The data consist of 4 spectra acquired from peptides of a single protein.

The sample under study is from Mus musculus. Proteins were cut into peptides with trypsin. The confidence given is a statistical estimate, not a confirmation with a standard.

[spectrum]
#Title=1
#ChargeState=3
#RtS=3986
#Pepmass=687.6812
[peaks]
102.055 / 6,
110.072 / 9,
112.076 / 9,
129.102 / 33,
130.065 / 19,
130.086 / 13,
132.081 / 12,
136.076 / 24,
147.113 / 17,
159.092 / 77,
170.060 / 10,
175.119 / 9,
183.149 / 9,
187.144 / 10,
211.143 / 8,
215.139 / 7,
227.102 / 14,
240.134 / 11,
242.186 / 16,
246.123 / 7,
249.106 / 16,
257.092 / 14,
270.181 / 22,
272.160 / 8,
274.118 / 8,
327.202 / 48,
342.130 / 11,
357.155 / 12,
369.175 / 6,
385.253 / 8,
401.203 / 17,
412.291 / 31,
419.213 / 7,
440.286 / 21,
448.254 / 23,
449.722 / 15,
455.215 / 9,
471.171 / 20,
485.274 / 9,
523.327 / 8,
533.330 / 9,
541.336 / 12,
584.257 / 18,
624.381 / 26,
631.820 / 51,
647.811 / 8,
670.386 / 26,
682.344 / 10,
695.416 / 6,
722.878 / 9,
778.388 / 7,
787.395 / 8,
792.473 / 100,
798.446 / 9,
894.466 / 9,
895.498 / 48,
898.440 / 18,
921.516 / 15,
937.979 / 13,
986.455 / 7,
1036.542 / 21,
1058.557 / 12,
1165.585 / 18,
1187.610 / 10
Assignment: WSTLEEKEYPGAHTATIK (0.99)
What each peak is:
- 147.113: y1
- 533.330: y5
- 670.386: y6
- 798.446: y8
- 895.498: y9
- 448.254: y9^2
- 1058.557: y10
- 1187.610: y11
- 722.878: y13^2
- 787.395: y14^2
- 894.466: y16^2
- 937.979: y17^2
- 274.118: b2
- 129.102: y1-H2O
- 130.086: y1-NH3
- 242.186: y2-H2O
- 778.388: y14-H2O^2
- 357.155: b3-H2O
- 986.455: b8-NH3
- 246.123: a2
- 102.055: Imm-E
- 110.072: Imm-H
- 136.076: Imm-Y
- 159.092: Imm-W
Probable second peptide in the scan: LPEDEPAPAAPLR/2 at m/z 688.36, with y1 175.119, b2 211.143, y3 385.253, b4 455.215, b5 584.257, y6 624.381, y7 695.416, y8 792.473, y9 921.516, y10 1036.542, y11 1165.585

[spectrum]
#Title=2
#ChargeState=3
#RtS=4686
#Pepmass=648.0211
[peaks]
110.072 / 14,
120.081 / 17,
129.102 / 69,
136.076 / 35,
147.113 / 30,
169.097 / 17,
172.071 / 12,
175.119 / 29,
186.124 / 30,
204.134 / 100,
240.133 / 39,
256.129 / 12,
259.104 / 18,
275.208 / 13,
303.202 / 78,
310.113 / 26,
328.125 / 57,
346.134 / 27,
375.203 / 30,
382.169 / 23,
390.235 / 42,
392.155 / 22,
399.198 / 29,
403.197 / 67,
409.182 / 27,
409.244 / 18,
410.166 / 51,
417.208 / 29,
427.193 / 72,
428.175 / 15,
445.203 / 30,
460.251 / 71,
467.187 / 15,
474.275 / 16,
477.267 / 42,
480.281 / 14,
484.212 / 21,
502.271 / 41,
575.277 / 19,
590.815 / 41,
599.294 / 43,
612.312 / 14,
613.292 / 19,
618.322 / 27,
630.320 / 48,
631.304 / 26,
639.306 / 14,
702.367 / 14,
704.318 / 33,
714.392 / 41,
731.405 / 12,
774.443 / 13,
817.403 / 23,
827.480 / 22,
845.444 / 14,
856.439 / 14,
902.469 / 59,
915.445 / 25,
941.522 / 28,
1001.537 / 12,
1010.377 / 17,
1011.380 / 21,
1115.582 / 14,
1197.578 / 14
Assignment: KWQVTAINVGNINNDKK (0.99)
What each peak is:
- 147.113: y1
- 275.208: y2
- 390.235: y3
- 618.322: y5
- 731.405: y6
- 845.444: y7
- 902.469: y8
- 1001.537: y9
- 1115.582: y10
- 714.392: b6
- 827.480: b7
- 941.522: b8
- 129.102: y1-H2O

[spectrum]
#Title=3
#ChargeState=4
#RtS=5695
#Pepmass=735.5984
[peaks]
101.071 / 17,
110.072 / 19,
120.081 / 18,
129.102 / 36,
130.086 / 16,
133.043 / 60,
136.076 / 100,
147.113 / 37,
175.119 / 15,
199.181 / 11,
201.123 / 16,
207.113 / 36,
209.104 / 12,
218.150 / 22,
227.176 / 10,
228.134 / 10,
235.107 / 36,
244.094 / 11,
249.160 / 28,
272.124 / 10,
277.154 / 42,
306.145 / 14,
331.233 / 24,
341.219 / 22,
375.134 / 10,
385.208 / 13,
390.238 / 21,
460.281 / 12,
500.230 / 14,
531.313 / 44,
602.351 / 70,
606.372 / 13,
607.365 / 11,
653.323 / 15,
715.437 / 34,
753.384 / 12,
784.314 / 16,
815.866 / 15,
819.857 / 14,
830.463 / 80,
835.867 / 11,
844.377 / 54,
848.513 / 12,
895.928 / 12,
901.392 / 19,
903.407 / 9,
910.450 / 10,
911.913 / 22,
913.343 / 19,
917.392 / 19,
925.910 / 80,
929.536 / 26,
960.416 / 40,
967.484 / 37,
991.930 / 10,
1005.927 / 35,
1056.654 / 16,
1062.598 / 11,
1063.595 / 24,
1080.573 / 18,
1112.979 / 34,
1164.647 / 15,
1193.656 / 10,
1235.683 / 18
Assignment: KNHEMLEGNERYEGYC[Carbamidomethyl]VDLAAEIAK (0.99)
What each peak is:
- 147.113: y1
- 218.150: y2
- 331.233: y3
- 460.281: y4
- 531.313: y5
- 602.351: y6
- 715.437: y7
- 830.463: y8
- 929.536: y9
- 753.384: b6
- 815.866: b13^2
- 844.377: b14^2
- 925.910: b15^2
- 1005.927: b16^2
- 1112.979: b18^2
- 129.102: y1-H2O
- 130.086: y1-NH3
- 201.123: y2-NH3
- 835.867: b14-NH3^2
- 917.392: b15-NH3^2
- 244.094: internal NE
- 272.124: internal AAE
- 375.134: internal C[Carbamidomethyl]VD
- 385.208: internal LAAE
- 110.072: Imm-H
- 133.043: Imm-C(cam)
- 136.076: Imm-Y

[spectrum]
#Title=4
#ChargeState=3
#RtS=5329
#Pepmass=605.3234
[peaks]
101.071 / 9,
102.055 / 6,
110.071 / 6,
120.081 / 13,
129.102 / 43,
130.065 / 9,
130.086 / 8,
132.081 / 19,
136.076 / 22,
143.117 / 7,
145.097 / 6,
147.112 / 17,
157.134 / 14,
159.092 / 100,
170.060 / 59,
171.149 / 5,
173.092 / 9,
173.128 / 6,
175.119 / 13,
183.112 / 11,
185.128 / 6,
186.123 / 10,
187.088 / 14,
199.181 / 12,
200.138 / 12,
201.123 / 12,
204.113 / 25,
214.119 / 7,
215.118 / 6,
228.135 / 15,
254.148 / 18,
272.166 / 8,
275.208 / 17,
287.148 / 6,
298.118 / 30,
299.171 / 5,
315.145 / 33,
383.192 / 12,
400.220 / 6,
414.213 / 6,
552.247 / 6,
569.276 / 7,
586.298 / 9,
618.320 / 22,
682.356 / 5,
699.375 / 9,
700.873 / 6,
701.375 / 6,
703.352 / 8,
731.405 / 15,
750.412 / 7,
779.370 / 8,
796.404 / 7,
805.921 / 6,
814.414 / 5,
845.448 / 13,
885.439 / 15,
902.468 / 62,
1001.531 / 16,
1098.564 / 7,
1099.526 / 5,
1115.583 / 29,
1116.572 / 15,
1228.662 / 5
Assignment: WQVTAINVGNINNDKK (0.99)
What each peak is:
- 147.112: y1
- 275.208: y2
- 618.320: y5
- 731.405: y6
- 845.448: y7
- 902.468: y8
- 1001.531: y9
- 1115.583: y10
- 1228.662: y11
- 700.873: y13^2
- 750.412: y14^2
- 315.145: b2
- 414.213: b3
- 586.298: b5
- 699.375: b6
- 129.102: y1-H2O
- 130.086: y1-NH3
- 885.439: y8-NH3
- 805.921: y15-NH3^2
- 298.118: b2-NH3
- 569.276: b5-NH3
- 682.356: b6-NH3
- 796.404: b7-NH3
- 287.148: a2
- 145.097: internal TA-CO
- 157.134: internal AI-CO
- 173.092: internal TA
- 173.128: internal VT-CO
- 183.112: internal VT-H2O
- 185.128: internal AI
- 186.123: internal NV-CO
- 200.138: internal QV-CO
- 201.123: internal VT
- 214.119: internal NV
- 228.135: internal QV
- 299.171: internal AIN
- 400.220: internal QVTA
- 101.071: Imm-Q
- 159.092: Imm-W
- 701.375: y13^2 isotope

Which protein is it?
Glutamate receptor 2 (Gria2, P23819).

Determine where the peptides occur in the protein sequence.
KWQVTAINVGNINNDKK (172-188), WQVTAINVGNINNDKK (173-188), WSTLEEKEYPGAHTATIK (277-294), KNHEMLEGNERYEGYCVDLAAEIAK (431-455).

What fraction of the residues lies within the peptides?
Covered: 60 of 883 residues = 7%.